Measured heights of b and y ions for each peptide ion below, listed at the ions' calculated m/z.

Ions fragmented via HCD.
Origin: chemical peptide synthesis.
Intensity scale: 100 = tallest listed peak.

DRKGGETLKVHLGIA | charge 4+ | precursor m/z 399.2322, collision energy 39
203.139 16 y2
257.640 16 b5++
272.135 37 b2
322.162 35 b6++
362.208 3 b10+++
372.685 42 b7++
398.900 39 y12+++
400.230 20 b3
407.895 100 b11+++
429.227 21 b8++
445.589 4 b12+++
457.252 10 b4
464.597 10 b13+++
493.275 18 b9++
514.273 23 b5
542.809 15 b10++
597.846 29 y12++
611.339 42 b11++
643.316 54 b6
696.391 8 b13++
744.363 22 b7
857.448 28 b8
985.543 14 b9
1084.611 4 b10

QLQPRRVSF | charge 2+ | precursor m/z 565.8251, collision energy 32
166.086 63 y1
242.150 77 b2
253.118 49 y2
370.208 36 b3
381.224 32 y6++
390.235 44 b6++
439.770 31 b7++
483.286 100 b8++
761.442 22 y6

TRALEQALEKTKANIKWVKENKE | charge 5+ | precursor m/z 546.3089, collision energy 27
148.060 100 y1
258.156 5 b2
276.155 14 y2
286.164 19 b5++
324.172 6 y5++
329.193 10 b3
350.193 31 b6++
385.711 21 b7++
390.198 9 y3
442.277 40 b4
453.586 5 y11+++
457.265 6 b12+++
480.944 5 b13+++
496.284 7 y12+++
519.241 6 y4
529.967 7 y13+++
530.793 9 y8++
571.320 72 b5
572.665 25 y14+++
615.679 73 y15+++
644.356 24 y10++
647.336 14 y5
653.374 68 y16+++
661.378 11 b17+++
677.053 87 y17+++
685.394 13 b12++
699.378 30 b6
719.739 27 y18+++
770.416 35 b7
794.446 12 y13++
932.484 10 y7

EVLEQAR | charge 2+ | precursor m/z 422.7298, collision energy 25
175.119 9 y1
229.118 23 b2
246.156 21 y2
252.132 2 y4++
308.674 39 y5++
342.202 2 b3
358.208 1 y6++
374.215 64 y3
471.245 1 b4
503.257 89 y4
599.304 2 b5
616.341 100 y5
670.341 1 b6
715.410 2 y6

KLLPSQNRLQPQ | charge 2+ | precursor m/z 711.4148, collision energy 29
147.076 20 y1
242.186 8 b2
244.129 49 y2
355.270 40 b3
372.188 2 y3
534.283 21 y9++
589.854 15 b10++
590.825 22 y10++
641.373 1 y5
755.416 3 y6
883.474 3 y7
970.506 6 y8
1067.559 100 y9
1178.700 18 b10
1180.643 14 y10
1293.727 5 y11

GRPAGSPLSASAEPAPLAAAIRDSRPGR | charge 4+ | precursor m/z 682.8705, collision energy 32
165.100 1 y3++
175.119 3 y1
214.130 3 b2
263.640 1 b6++
286.667 26 y5++
311.183 1 b3
312.167 20 b7++
329.193 5 y3
368.709 9 b8++
412.225 16 b9++
428.249 1 y12+++
439.241 8 b5
447.743 9 b10++
460.600 16 y13+++
484.279 2 y14+++
491.259 11 b11++
516.630 22 y15+++
526.273 17 b6
526.778 4 b12++
549.810 1 y10++
559.645 1 y16+++
572.326 7 y5
583.324 1 y17+++
585.329 3 y11++
591.299 4 b13++
612.334 5 y18+++
623.326 1 b7
639.826 1 b14++
641.871 2 y12++
665.024 1 y20+++
675.344 1 b15++
690.397 23 y13++
725.916 7 y14++
735.070 1 y22+++
736.410 14 b8
774.442 100 y15++
780.412 1 b17++
823.442 7 b9
838.963 14 y16++
874.482 12 y17++
894.479 8 b10
917.998 9 y18++
953.516 5 y19++
981.511 3 b11
997.032 4 y20++
1052.548 5 b12
1053.574 4 y21++
1079.074 3 b23++
1181.591 8 b13
1349.681 1 b15

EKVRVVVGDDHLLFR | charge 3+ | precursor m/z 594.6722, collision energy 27
175.119 63 y1
322.187 11 y2
343.211 71 y5++
400.724 100 y6++
435.271 53 y3
486.749 17 y8++
536.283 18 y9++
548.355 66 y4
585.817 72 y10++
617.831 54 b11++
674.373 45 b12++
685.414 17 y5
711.451 12 b6
730.915 11 b13++
762.936 28 y13++
800.441 15 y6
804.449 11 b14++
810.520 11 b7
972.490 26 y8
982.568 30 b9
1097.595 34 b10

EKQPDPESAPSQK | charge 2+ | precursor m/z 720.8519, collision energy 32
147.113 4 y1
258.145 23 b2
275.171 4 y2
362.203 3 y3
386.203 79 b3
422.214 7 y8++
456.209 1 b8++
459.256 48 y4
479.727 1 y9++
483.256 1 b4
528.254 2 y10++
530.293 10 y5
583.770 13 b11++
592.283 3 y11++
598.283 9 b5
617.325 14 y6
647.799 1 b12++
656.331 4 y12++
746.368 2 y7
824.378 1 b7
843.421 71 y8
911.411 1 b8
958.448 6 y9
982.448 3 b9
1055.500 100 y10
1166.532 11 b11
1183.559 3 y11
1294.591 1 b12

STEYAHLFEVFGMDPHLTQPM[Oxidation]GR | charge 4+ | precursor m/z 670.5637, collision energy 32
175.119 6 y1
189.087 18 b2
318.130 2 b3
476.229 22 y4
478.243 17 y8++
526.769 100 y9++
604.287 3 y5
678.313 32 y12++
689.289 2 b6
705.335 32 y6
710.008 6 y18+++
751.848 33 y13++
801.382 7 y14++
802.373 13 b7
818.419 29 y7
831.056 3 y21+++
865.903 3 y15++
939.437 9 y16++
949.441 8 b8
955.478 4 y8
1052.531 14 y9
1078.484 30 b9
1177.552 14 b10